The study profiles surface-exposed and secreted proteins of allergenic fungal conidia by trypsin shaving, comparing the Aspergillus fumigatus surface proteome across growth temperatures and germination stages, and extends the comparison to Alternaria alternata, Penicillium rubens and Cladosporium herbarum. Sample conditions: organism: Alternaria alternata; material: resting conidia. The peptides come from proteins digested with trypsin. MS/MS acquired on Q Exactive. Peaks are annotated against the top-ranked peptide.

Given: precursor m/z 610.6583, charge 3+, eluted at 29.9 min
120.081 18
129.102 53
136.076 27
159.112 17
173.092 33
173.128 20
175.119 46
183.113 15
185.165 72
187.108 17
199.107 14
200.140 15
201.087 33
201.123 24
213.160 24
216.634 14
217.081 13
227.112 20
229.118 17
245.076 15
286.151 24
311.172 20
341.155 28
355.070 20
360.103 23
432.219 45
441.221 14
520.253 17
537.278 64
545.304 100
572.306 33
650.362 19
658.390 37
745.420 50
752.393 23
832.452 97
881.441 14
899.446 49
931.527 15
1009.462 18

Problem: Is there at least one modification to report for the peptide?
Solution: Negative.

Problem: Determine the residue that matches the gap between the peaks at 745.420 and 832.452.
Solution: Between the peaks lies a gap of 87.032, matching serine (S), for which the residue mass is 87.032.

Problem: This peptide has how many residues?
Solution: 17 residues.

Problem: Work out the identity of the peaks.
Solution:
m/z 545.304: y4
m/z 832.452: y7
m/z 745.420: y6
m/z 899.446: b9
m/z 175.119: y1
m/z 432.219: y3
m/z 658.390: y5
m/z 572.306: b6
m/z 173.092: a2
m/z 201.087: b2
m/z 201.123: SI internal
m/z 286.151: y2-NH3
m/z 752.393: b8-H2O
m/z 173.128: SI-CO internal
m/z 187.108: VS internal
m/z 229.118: EV internal
m/z 159.112: VS-CO internal
m/z 183.113: SI-H2O internal
m/z 931.527: y8
m/z 200.140: AK internal
m/z 441.221: b9-H2O++
m/z 199.107: TP internal
m/z 881.441: b9-H2O

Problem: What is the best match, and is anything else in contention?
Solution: AEAKATPTEVSSILEQR
Confidence in the match: almost certain

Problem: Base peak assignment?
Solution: For m/z 545.304, the assignment is y4: the last 4 residues (LEQR), charge 1+.

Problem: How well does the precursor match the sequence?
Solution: That is an error of 0.0 ppm, since the calculated m/z is 610.6583.

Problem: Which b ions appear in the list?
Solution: b2, b6 and b9.